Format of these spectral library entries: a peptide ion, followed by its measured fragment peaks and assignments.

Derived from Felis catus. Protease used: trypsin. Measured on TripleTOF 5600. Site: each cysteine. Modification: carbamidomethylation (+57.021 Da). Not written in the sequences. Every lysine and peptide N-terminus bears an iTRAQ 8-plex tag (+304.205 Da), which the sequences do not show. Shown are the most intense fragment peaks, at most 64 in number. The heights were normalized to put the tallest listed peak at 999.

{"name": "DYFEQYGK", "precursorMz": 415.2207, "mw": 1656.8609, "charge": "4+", "data": [[102.056, 108, "E immonium"], [104.053, 60], [129.066, 101], [129.105, 53], [130.087, 46], [136.077, 999, "Y immonium"], [139.088, 79], [141.093, 48], [143.099, 46], [143.111, 145], [145.099, 67], [145.109, 72], [147.077, 62], [147.113, 100], [149.117, 89], [159.110, 72], [162.098, 50], [163.099, 69], [188.152, 79], [190.153, 45], [201.183, 410], [203.185, 252], [205.192, 211], [219.193, 214], [221.195, 99], [223.202, 108], [233.098, 45], [240.097, 60], [246.126, 65], [247.108, 96], [251.107, 48], [261.089, 52], [283.147, 48], [304.231, 48], [305.209, 161], [305.212, 470, "intact tag"], [376.248, 279], [419.227, 46], [420.216, 116], [420.240, 853, "b1"], [451.314, 396, "y1"], [477.280, 52], [505.281, 228], [505.307, 89], [508.331, 261, "y2"], [508.355, 70], [538.352, 79], [555.291, 60], [555.314, 158, "a2"], [583.283, 155], [583.301, 211, "b2"], [583.323, 75], [625.366, 105], [625.390, 50], [636.321, 60], [636.345, 43], [671.404, 58, "y3"], [702.356, 50], [702.392, 44], [730.340, 57], [730.369, 72, "b3"], [822.363, 53], [822.395, 120], [822.413, 60]]}
Confidence: firm

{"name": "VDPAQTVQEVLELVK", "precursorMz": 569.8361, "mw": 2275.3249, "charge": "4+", "data": [[141.096, 68], [143.107, 59], [145.112, 74], [149.117, 56], [173.128, 62, "int TV-CO"], [185.166, 57], [195.079, 46], [201.123, 68, "int TV"], [201.184, 236], [203.184, 109], [205.190, 82], [212.102, 73], [215.138, 73, "int LE-CO"], [219.195, 156], [221.198, 63], [223.200, 58], [228.136, 92], [229.118, 40, "int EV"], [230.115, 101], [241.083, 53], [243.133, 92, "int LE"], [255.089, 64], [257.095, 69], [258.111, 164], [297.156, 56, "int PAQ"], [305.210, 140, "intact tag"], [305.213, 46], [340.150, 48], [357.177, 88], [376.290, 41, "a1"], [384.293, 93], [402.300, 119], [404.277, 247, "b1"], [418.298, 82], [451.315, 647, "y1"], [458.224, 51, "int TVQE"], [485.289, 51], [519.305, 999, "b2"], [520.282, 39], [548.369, 163], [550.376, 215, "y2"], [550.401, 53], [616.359, 83, "b3"], [659.401, 54, "a4"], [663.463, 88, "y3"], [677.410, 56], [687.384, 99], [687.405, 144, "b4"], [732.412, 135], [792.523, 40, "y4"], [815.447, 76, "b5"], [815.469, 57], [845.500, 61], [898.482, 78], [898.495, 96, "b6-H2O"], [916.475, 46], [916.502, 67], [916.505, 53, "b6"], [997.563, 56, "b7-H2O"], [997.573, 38], [1015.562, 63, "b7"], [1125.613, 43, "b8-H2O"], [1254.659, 60, "b9-H2O"], [1272.661, 91, "b9"]]}
Confidence: firm

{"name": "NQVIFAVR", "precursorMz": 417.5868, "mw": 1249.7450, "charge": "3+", "data": [[101.072, 89, "Q immonium"], [110.074, 59], [136.078, 99], [139.087, 112], [141.094, 65], [142.097, 94], [143.113, 74], [143.121, 134], [145.103, 115], [147.112, 123], [149.116, 62], [157.106, 57], [158.092, 223, "y1-NH3"], [160.088, 60], [162.093, 62], [171.112, 74, "int AV"], [175.119, 528, "y1"], [185.167, 52], [187.146, 62], [188.150, 68], [191.119, 123, "int FA-CO"], [201.184, 152], [203.185, 88], [205.191, 48], [219.112, 197, "int FA"], [221.193, 65], [223.199, 63], [233.167, 161], [257.161, 189, "y2-NH3"], [261.161, 234, "int IF"], [274.180, 51], [274.194, 51], [288.212, 47], [304.220, 48], [305.211, 651, "intact tag"], [328.200, 96, "y3-NH3"], [332.188, 63], [332.204, 100], [345.223, 169, "y3"], [345.235, 86], [374.240, 71], [391.260, 114, "a1"], [393.227, 48], [419.252, 856], [419.256, 91, "b1"], [436.274, 242], [451.307, 63], [451.334, 54], [475.276, 60], [492.299, 523, "y4"], [493.279, 51], [493.311, 51], [502.285, 49], [519.310, 135, "a2"], [519.329, 134], [530.284, 89, "b2-NH3"], [547.309, 999, "b2"], [584.335, 120], [601.359, 82], [605.375, 912, "y5"], [606.398, 106], [646.386, 68, "b3"], [704.432, 111, "y6"], [734.343, 46]]}
Confidence: firm

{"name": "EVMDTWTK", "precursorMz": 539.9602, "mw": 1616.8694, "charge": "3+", "data": [[104.053, 71, "M immonium"], [110.071, 54], [129.102, 68], [130.067, 409], [132.081, 122], [136.075, 98], [139.089, 109], [141.094, 132], [143.101, 122], [143.111, 99], [145.105, 214], [147.110, 129], [149.117, 102], [159.093, 853, "W immonium"], [167.083, 84], [171.114, 83], [181.097, 200], [201.185, 410], [203.184, 253], [205.191, 220], [212.104, 183], [215.125, 57], [219.195, 253], [221.196, 186], [223.202, 141], [252.137, 70], [296.127, 67], [305.212, 258, "intact tag"], [406.261, 66, "a1"], [418.290, 138], [418.306, 95], [434.252, 823, "b1"], [451.314, 999, "y1"], [475.316, 73], [491.269, 68], [505.319, 99, "a2"], [533.289, 77], [533.318, 409, "b2"], [538.343, 57], [550.386, 85], [552.358, 418, "y2"], [580.364, 59], [590.331, 110], [590.357, 88], [622.308, 55], [647.336, 165], [647.358, 308], [647.386, 155], [664.354, 104, "b3"], [664.376, 59], [664.415, 82], [705.347, 51], [723.357, 67], [761.479, 108], [779.365, 239], [779.394, 155, "b4"], [779.416, 88], [815.478, 85], [815.513, 55], [843.457, 86], [843.485, 148], [843.515, 57], [862.428, 66, "b5-H2O"], [880.444, 58, "b5"]]}
Confidence: firm

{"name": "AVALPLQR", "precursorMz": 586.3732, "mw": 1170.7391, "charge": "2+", "data": [[136.078, 43], [141.095, 41], [143.106, 45], [145.109, 49], [149.118, 38], [158.091, 36, "y1-NH3"], [162.095, 40], [171.113, 32], [175.120, 197, "y1"], [183.150, 45], [201.185, 125], [203.184, 59], [205.193, 62], [219.193, 80], [221.196, 39], [223.200, 30], [226.125, 33], [286.146, 30, "y2-NH3"], [286.158, 43], [304.227, 41], [305.215, 76], [339.204, 61, "int PLQ"], [348.252, 34, "a1"], [376.232, 36], [376.249, 228, "b1"], [404.267, 41], [412.108, 148], [447.329, 30, "a2"], [451.317, 40], [475.312, 80, "b2"], [496.286, 122, "y4-NH3"], [513.312, 136, "y4"], [543.336, 34], [546.349, 107, "b3"], [546.368, 67], [609.376, 29, "y5-NH3"], [626.381, 33], [626.416, 30], [659.431, 104, "b4"], [697.415, 36], [697.440, 136, "y6"], [753.426, 30], [760.435, 42], [760.453, 36], [796.467, 44], [796.501, 162, "y7"], [796.529, 74], [866.460, 34], [867.349, 42], [867.519, 263], [867.546, 485], [867.575, 160], [869.492, 34], [949.567, 29], [951.553, 33], [953.547, 45], [953.568, 48], [1023.624, 82], [1025.634, 75], [1027.609, 42], [1027.660, 42], [1029.651, 54], [1171.561, 190], [1171.743, 999, "precursor"]]}
Confidence: firm